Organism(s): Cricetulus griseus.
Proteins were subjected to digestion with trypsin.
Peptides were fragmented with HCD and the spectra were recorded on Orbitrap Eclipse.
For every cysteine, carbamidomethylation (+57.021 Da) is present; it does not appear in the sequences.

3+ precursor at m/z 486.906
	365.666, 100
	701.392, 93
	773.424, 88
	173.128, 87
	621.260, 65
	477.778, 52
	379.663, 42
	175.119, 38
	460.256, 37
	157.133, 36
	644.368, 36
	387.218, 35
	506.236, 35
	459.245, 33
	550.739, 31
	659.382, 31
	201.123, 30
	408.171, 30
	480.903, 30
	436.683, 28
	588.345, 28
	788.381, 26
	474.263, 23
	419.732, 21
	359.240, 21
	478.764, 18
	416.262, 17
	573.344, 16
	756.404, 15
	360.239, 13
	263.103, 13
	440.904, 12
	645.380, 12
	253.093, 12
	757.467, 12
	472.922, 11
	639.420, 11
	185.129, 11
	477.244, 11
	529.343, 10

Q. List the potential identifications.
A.
1. YRADDHGGLDLAR (99%)

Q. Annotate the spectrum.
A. 175.119 [y1], 359.240 [y3], 379.663 [b6(2+)], 408.171 [b7(2+)], 419.732 [y8(2+)], 436.683 [b8(2+)], 474.263 [y4], 477.244 [y9(2+)], 480.903 [prec-18(3+)], 506.236 [b4], 550.739 [b10(2+)], 621.260 [b5], 644.368 [y6], 701.392 [y7]

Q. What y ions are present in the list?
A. y1, y3, y4, y6, y7, y8 and y9.

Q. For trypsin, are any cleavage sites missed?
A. Yes: after R2 (1 in all).